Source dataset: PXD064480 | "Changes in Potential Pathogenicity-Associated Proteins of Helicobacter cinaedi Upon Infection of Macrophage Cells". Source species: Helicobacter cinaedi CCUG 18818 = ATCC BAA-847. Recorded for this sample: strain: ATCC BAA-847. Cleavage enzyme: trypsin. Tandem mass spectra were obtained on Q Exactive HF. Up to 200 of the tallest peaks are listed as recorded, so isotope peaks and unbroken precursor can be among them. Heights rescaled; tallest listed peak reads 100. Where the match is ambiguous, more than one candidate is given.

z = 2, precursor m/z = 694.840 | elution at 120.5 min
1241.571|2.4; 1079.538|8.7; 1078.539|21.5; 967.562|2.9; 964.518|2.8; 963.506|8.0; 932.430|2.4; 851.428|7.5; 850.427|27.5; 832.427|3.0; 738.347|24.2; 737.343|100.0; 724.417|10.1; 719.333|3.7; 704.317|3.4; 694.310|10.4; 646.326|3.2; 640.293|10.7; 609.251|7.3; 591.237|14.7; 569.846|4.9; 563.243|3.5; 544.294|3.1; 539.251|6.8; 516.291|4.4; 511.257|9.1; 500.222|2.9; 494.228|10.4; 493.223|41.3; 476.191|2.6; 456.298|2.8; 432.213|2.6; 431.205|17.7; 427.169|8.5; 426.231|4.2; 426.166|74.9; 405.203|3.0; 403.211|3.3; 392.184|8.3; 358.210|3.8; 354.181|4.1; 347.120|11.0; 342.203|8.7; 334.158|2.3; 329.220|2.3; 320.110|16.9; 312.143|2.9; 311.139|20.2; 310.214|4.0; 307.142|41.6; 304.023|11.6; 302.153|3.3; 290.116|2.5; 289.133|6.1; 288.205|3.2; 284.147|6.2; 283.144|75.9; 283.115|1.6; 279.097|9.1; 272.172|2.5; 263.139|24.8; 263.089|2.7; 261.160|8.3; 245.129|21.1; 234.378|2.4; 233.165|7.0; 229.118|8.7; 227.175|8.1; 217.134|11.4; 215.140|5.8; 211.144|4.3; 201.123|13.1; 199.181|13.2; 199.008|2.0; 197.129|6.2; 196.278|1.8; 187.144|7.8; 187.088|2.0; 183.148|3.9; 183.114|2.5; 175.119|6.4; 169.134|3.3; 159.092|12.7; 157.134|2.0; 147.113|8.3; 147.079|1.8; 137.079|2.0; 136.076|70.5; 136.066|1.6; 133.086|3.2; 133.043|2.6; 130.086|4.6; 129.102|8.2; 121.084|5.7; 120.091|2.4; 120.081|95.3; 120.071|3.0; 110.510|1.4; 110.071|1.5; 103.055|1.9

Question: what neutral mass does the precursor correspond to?
A neutral mass of 1387.665 Da follows from (m/z − 1.00728) × 2.

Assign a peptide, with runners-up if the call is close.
{"FYDILPFWC[Carbamidomethyl]K": "99%"}

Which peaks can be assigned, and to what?
120.08 = immonium F, 121.08 = immonium F iso1, 129.10 = y1-H2O, 130.09 = y1-NH3, 133.04 = immonium C(cam), 136.08 = immonium Y, 137.08 = immonium Y iso1, 147.11 = y1, 159.09 = immonium W, 183.15 = LP-CO internal, 199.18 = IL-CO internal, 201.12 = DI-CO internal, 211.14 = LP internal, 217.13 = PF-CO internal, 227.18 = IL internal, 229.12 = DI internal, 245.13 = PF internal, 279.10 = YD internal, 283.14 = a2, 284.15 = a2 iso1, 289.13 = y2-H2O, 290.12 = y2-NH3, 307.14 = y2, 311.14 = b2, 312.14 = b2 iso1, 334.16 = FW internal, 342.20 = DIL internal, 347.12 = WC[Carbamidomethyl] internal, 358.21 = LPF internal, 392.18 = YDI internal, 426.17 = b3, 427.17 = b3 iso1, 431.21 = PFW internal, 493.22 = y3, 494.23 = y3 iso1, 511.26 = a4, 539.25 = b4, 544.29 = LPFW internal, 591.24 = PFWC[Carbamidomethyl] internal, 640.29 = y4, 737.34 = y5, 738.35 = y5 iso1, 850.43 = y6, 851.43 = y6 iso1, 963.51 = y7, 964.52 = y7 iso1, 1078.54 = y8, 1079.54 = y8 iso1